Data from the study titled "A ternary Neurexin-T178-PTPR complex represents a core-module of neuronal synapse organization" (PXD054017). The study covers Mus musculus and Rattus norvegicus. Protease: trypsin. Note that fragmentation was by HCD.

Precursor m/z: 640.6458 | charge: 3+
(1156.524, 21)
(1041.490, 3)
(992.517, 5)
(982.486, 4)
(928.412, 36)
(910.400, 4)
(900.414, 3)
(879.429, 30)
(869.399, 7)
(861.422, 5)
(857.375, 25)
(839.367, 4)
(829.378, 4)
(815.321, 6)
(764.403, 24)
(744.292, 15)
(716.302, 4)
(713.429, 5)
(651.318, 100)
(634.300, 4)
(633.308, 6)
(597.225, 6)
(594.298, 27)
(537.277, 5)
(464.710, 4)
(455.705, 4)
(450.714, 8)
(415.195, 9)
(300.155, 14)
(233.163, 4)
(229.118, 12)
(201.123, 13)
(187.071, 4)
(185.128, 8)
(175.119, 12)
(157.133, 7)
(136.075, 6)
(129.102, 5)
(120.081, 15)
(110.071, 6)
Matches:
- GTEHGDFLALDLGGTNFR (prob. 0.99)
Modified residues: none
Molecular formula: C84H126N24O28
Theoretical neutral mass: 1918.9173 Da
Precursor error: -0.9 ppm
Peak assignments: 110.071 Imm-H, 120.081 Imm-F, 157.133 internal LA-CO, 175.119 y1, 185.128 internal LA, 201.123 internal LD-CO, 229.118 internal LD, 300.155 internal ALD, 455.705 b9-H2O^2+, 464.710 b9^2+, 537.277 y4, 594.298 y5, 597.225 b6, 633.308 y6-H2O, 651.318 y6, 716.302 a7, 744.292 b7, 764.403 y7, 829.378 a8, 839.367 b8-H2O, 857.375 b8, 861.422 y8-H2O, 879.429 y8, 900.414 a9, 910.400 b9-H2O, 928.412 b9, 992.517 y9, 1041.490 b10, 1156.524 b11